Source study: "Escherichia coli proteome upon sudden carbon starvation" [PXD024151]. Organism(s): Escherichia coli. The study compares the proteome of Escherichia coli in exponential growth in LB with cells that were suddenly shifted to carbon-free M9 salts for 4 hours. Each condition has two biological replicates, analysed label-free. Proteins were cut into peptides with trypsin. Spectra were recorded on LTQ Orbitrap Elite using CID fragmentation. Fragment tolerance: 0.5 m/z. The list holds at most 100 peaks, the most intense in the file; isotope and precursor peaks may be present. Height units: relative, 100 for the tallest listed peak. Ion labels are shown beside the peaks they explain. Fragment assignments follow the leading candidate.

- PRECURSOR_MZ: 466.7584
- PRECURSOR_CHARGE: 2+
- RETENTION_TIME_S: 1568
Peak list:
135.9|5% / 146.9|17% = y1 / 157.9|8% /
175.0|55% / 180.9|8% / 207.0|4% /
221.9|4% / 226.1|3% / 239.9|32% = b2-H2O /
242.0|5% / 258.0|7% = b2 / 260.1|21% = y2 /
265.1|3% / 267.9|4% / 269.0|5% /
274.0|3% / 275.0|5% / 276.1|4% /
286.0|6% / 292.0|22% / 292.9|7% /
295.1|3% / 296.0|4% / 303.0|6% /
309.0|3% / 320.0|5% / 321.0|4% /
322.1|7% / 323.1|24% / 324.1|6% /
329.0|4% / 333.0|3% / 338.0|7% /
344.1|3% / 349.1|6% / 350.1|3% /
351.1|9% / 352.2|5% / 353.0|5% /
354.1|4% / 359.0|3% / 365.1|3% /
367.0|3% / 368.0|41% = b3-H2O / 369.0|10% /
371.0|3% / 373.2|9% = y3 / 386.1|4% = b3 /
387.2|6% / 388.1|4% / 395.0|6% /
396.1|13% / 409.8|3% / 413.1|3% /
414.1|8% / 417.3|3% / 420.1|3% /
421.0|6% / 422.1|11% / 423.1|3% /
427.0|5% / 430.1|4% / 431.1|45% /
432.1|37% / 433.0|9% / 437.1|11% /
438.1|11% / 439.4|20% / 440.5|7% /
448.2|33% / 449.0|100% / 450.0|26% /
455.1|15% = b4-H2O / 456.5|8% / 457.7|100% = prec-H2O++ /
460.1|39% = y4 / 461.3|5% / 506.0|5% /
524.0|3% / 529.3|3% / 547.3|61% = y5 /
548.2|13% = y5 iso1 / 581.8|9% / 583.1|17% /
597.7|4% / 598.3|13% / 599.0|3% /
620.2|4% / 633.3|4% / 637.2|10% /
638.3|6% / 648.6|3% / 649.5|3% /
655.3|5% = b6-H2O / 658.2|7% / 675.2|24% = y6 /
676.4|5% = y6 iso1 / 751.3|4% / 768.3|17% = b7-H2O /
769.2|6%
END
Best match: EQQSSILK
Conf.: very high
Other candidates: n/a
PTMs: none; Chemical formula: C39H69N11O15; Calculated monoisotopic mass: 931.4975 Da; Precursor error: +5.1 ppm; From protein: Molybdenum import ATP-binding protein ModC (modC, Q8X4V7); Position in protein: 229-236; Order not fixed by the main ion series: E1-Q2